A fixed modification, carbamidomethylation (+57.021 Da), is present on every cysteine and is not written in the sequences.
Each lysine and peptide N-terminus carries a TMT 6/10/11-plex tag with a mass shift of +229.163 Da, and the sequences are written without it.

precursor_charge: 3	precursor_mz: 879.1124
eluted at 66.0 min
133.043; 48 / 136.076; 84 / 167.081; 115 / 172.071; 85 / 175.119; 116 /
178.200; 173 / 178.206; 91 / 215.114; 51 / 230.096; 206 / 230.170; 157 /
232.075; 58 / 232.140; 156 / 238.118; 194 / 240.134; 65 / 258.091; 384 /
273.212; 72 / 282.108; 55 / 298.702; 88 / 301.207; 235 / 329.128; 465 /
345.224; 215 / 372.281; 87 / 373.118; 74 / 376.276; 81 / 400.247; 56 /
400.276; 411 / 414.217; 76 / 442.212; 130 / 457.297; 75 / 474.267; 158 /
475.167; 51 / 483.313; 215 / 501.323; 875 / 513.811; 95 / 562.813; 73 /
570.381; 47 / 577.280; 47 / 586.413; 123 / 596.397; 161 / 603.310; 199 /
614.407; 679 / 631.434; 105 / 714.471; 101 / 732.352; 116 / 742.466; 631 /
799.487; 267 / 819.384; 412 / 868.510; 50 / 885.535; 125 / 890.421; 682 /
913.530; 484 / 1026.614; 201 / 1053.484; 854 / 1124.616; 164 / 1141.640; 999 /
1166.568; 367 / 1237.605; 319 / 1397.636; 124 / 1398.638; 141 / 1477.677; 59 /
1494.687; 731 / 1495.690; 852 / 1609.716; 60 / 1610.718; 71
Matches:
1. AVTLQGNLDPCALYASEEEIGR 0.99
Formula: C110[13C]4H184N29[15N]O39S; Precursor error: -0.3 ppm; Explained intensity: 90%; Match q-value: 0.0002; Protein's organism: Mus musculus
Peak assignments:
1141.640 b9
501.323 b3
1053.484 y9
1495.690 y13 iso1
1494.687 y13
890.421 y8
614.407 b4
742.466 b5
913.530 b7
329.128 int PCA
819.384 y7
400.276 b2
258.091 int PC
1166.568 y10
1237.605 y11
799.487 b6
301.207 b1
345.224 y3
483.313 b3-18
230.096 int PC-28
1026.614 b8
603.310 y5
1124.616 b9-17
596.397 b4-18
474.267 y4
230.170 tag ion
232.140 y2
1398.638 y12 iso1
442.212 int PCAL
885.535 a7
1397.636 y12
586.413 a4
732.352 y6
175.119 y1
714.471 a5
372.281 a2
172.071 int GN
136.076 immonium Y
373.118 int DPC
273.212 a1
1610.718 y14 iso1
1609.716 y14
232.075 int CA
475.167 int SEEE
215.114 y2-17
133.043 immonium C(cam)

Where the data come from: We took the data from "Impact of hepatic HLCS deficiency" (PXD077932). Source species: Mus musculus. Sample details: run type: fraction series; material: liver; genotype: Hlcs floxed; time: 24 h fasted; tmt mix: eGFP-injected control and iCre-injected Hlcs liver knockout; fraction: 13. The digest was prepared with trypsin. Instrument: Orbitrap Fusion Lumos (fragmentation by HCD).